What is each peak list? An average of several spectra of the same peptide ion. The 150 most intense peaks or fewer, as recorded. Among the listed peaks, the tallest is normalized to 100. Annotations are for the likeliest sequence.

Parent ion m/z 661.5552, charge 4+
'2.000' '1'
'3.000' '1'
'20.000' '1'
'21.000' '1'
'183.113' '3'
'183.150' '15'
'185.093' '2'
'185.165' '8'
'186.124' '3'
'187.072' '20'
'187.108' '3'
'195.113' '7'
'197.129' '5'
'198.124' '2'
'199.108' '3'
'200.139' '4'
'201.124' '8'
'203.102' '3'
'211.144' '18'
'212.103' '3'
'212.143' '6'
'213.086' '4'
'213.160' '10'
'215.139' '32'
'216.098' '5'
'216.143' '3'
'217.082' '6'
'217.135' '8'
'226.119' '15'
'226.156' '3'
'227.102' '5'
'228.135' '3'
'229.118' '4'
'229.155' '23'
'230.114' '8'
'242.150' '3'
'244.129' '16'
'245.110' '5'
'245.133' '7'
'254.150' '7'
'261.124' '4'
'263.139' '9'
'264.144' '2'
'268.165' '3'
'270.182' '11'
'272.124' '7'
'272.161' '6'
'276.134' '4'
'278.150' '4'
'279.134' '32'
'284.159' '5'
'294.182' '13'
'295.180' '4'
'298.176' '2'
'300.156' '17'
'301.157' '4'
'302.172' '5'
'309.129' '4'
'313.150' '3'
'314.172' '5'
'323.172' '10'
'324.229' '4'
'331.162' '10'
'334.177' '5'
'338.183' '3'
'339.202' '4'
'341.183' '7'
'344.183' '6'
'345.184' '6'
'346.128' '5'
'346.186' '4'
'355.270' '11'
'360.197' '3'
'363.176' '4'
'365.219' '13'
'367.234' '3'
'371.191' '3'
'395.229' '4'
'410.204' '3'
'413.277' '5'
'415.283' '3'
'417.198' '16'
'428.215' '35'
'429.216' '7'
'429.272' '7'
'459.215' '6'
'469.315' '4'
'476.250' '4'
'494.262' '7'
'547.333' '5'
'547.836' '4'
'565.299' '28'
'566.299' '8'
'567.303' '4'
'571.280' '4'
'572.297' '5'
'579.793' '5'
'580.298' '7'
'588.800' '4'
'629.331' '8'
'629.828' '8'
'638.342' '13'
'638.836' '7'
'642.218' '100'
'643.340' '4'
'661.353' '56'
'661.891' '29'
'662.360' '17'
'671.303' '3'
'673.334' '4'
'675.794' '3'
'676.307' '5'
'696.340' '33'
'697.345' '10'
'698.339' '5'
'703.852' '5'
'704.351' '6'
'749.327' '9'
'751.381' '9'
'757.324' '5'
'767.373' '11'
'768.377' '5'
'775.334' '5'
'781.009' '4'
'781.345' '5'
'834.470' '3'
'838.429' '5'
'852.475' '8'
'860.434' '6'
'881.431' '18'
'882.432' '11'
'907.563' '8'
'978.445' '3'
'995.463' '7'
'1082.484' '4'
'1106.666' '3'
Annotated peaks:
- 696.340: y6
- 565.299: y5
- 187.072: b2
- 300.156: b3
- 294.182: y2
- 365.219: y3
- 767.373: y7
- 697.345: y6 M+1
- 566.299: y5 M+1
- 494.262: y4
- 995.463: y9
- 272.161: a3
- 698.339: y6 M+2
- 768.377: y7 M+1
- 476.250: y4-H2O
- 567.303: y5 M+2
- 301.157: b3 M+1
- 295.180: y2 M+1
- 978.445: y9-NH3
- 371.191: b4
- 183.113: y3++
Assignment: DAIATVNK(co2)QEDANFSNNAMAEAFK (90%)
Modified residues: carboxylation on K8; Calculated mass: 2642.1919 Da; Bond coverage: 10 of 23; Protein: Small ribosomal subunit protein bS1 (rpsA, P0AG67); Protein positions: 529-552; Species: Escherichia coli; Stretches of unproven order: D1-A2, T5-S15, F23-K24

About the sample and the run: Derived from Escherichia coli. Precursor fragmentation: HCD.